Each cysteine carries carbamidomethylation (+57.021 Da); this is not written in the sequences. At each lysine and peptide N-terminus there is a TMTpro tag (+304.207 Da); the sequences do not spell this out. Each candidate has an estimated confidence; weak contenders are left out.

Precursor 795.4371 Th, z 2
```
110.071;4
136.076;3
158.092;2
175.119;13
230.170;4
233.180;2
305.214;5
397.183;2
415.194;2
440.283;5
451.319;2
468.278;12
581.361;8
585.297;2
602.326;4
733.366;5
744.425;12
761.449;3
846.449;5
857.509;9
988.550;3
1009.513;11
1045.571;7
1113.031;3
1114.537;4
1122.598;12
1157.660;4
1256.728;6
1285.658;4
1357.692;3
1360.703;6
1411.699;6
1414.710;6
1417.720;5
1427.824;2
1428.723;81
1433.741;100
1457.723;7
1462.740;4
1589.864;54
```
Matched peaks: 1589.864 parent+, 175.119 y1+, 1122.598 y9+, 468.278 b1+, 744.425 b3+, 1009.513 y8+, 857.509 b4+, 581.361 b2+, 1045.571 b6+, 440.283 a1+, 733.366 y6+, 846.449 y7+, 305.214 cleaved tag, 602.326 y5+, 988.550 b5+, 136.076 immonium Y, 415.194 y3-NH3+, 585.297 y5-NH3+, 158.092 y1-NH3+
Proposed peptide: YIYIMGIQER, probability 99%
Mods: only the fixed ones
Mass error: -0.7 ppm
Source protein: Malic enzyme (Me2, A0A0G2K502)
Position in protein: 96-105
Organism: Rattus norvegicus
Observed mass: 1588.860 Da

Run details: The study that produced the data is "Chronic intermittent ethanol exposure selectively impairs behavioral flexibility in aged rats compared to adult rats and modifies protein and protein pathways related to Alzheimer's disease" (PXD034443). This one is from Rattus norvegicus. Experimental condition: material: hippocampus; time: young adult (8 weeks old at start); tmt mix: ethanol gavage and water gavage rats; fraction: 14. The proteins underwent trypsin digestion. These spectra were measured on Q Exactive HF.